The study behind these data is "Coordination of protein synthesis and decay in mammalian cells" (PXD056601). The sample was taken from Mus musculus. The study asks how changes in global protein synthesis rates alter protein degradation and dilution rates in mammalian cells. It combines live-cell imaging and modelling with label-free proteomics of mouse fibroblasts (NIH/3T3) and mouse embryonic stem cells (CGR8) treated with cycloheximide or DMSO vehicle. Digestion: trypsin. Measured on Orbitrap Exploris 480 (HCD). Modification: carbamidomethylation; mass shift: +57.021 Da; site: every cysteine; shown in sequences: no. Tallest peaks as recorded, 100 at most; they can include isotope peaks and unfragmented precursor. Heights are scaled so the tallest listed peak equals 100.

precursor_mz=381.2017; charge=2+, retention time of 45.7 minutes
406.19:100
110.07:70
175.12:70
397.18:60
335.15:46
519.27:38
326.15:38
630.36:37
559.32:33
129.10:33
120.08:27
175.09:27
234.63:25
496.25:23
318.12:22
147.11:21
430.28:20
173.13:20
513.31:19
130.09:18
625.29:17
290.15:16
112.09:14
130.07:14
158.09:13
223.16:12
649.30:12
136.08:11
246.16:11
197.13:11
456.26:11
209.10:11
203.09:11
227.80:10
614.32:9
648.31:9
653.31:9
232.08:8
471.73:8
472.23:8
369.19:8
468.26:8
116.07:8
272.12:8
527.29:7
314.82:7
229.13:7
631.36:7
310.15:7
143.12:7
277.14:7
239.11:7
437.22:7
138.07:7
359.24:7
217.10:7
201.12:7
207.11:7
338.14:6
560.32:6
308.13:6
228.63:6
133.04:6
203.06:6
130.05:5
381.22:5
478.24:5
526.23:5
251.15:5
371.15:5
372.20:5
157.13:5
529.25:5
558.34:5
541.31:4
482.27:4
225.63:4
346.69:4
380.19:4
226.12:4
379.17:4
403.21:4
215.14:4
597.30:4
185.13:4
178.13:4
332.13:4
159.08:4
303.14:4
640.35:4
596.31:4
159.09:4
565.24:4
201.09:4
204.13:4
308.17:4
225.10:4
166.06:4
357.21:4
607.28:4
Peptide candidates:
1. MAEAIAR (95%)
2. AMEALAR (5%)
More than one peptide fits the precursor and some of the fragments.
Mods: none; Calculated mass: 760.3902 Da; Error: -1.7 ppm; Bonds covered: 6 of 6; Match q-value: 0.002; Protein match: Pyrroline-5-carboxylate reductase 3 (Pycr3, Q9DCC4); Residues: 19-25; Measured neutral mass: 760.389 Da
Matched peaks under the best match:
m/z 112.09: R-NH3 immonium
m/z 158.09: y1-NH3
m/z 175.09: a2
m/z 175.12: y1
m/z 203.09: b2
m/z 229.13: y2-NH3
m/z 246.16: y2
m/z 332.13: b3
m/z 359.24: y3
m/z 372.20: precursor-H2O^2
m/z 430.28: y4
m/z 541.31: y5-H2O
m/z 559.32: y5
m/z 560.32: y5+i
m/z 630.36: y6
m/z 631.36: y6+i
Likely interfering peptide: STHAVELACR/3 at m/z 381.86, with b3 326.15, y2 335.15, b4 397.18, y3 406.19, b5 496.25, y4 519.27, b6 625.29, y5 648.31